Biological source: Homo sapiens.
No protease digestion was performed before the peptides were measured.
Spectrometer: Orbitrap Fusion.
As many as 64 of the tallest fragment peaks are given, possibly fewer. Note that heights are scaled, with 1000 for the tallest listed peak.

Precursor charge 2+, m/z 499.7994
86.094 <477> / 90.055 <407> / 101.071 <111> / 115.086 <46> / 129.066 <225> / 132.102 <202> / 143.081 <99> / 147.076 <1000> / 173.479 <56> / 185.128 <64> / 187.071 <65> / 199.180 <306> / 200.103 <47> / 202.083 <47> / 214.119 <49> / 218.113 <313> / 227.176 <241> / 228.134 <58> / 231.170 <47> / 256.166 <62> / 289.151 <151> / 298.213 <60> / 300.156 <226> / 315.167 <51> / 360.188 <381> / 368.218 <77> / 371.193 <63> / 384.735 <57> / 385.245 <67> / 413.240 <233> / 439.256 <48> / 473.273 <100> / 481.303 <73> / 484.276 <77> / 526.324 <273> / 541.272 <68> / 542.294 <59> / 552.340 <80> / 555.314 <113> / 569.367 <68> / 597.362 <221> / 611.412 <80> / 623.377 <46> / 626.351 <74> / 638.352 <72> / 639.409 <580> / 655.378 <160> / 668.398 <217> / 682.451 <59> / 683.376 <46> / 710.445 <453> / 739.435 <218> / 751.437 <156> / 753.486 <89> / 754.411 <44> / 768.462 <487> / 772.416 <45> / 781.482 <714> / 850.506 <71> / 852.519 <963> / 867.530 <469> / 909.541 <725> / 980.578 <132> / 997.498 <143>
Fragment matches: {"immonium L/I": 86.094, "y1": 90.055, "int(AA-CO)": 115.086, "y2-H2O": 129.066, "int(AA)": 143.081, "y2": 147.076, "int(LA)": 185.128, "int(GE)": 187.071, "a2": 199.180, "y3-H2O": 200.103, "int(AAA)": 214.119, "y3": 218.113, "b2": 227.176, "int(LAA)": 256.166, "y4": 289.151, "int(LLA)": 298.213, "int(LGE)": 300.156, "y5": 360.188, "a4": 385.245, "b4": 413.240, "y6": 473.273, "b5": 526.324, "a6": 611.412, "b6": 639.409, "a7": 682.451, "b7": 710.445, "a8": 753.486, "y9-H2O": 754.411, "y9": 772.416, "b8": 781.482, "b9": 852.519, "b10": 909.541}
Proposed peptides:
1) LLGELLAAAGA [0.99]
Mods: none; Calculated monoisotopic mass: 997.5808 Da; Precursor mass error: +3.5 ppm; Matched intensity: 69%; Backbone bonds with an ion: 8 of 10; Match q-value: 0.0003; From protein: Collagen alpha-3(IX) chain (COL9A3, Q14050); Protein positions: 15-25; Protein's organism: Homo sapiens; Order taken from the database: G3-E4